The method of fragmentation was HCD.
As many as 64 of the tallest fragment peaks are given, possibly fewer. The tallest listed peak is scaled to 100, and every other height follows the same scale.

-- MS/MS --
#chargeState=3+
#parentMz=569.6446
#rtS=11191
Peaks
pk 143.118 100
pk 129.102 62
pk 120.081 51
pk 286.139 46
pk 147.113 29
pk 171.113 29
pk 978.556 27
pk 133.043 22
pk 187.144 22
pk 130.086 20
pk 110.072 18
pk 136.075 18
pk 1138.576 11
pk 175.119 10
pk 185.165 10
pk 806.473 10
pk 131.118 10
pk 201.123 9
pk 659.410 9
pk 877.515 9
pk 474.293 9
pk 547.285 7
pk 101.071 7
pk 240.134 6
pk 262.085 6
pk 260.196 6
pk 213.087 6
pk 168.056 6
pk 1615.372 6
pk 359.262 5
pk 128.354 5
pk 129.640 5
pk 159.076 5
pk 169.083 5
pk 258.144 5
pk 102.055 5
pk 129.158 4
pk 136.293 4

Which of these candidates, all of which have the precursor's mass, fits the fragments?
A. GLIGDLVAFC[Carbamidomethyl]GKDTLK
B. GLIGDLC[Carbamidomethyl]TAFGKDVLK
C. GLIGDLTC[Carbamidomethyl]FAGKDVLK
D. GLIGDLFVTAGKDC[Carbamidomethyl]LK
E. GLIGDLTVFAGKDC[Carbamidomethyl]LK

Result: B, GLIGDLC[Carbamidomethyl]TAFGKDVLK.

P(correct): 0.99
Identified fragments: y1 = 147.113, y2 = 260.196, y3 = 359.262, y4 = 474.293, y6 = 659.410, y7 = 806.473, y8 = 877.515, y9 = 978.556, y10 = 1138.576, b2 = 171.113, y1-18 = 129.102, y1-17 = 130.086, a2 = 143.118, internal-C[Carbamidomethyl]T = 262.085, internal-IGD = 286.139, F immonium = 120.081, C(cam) immonium = 133.043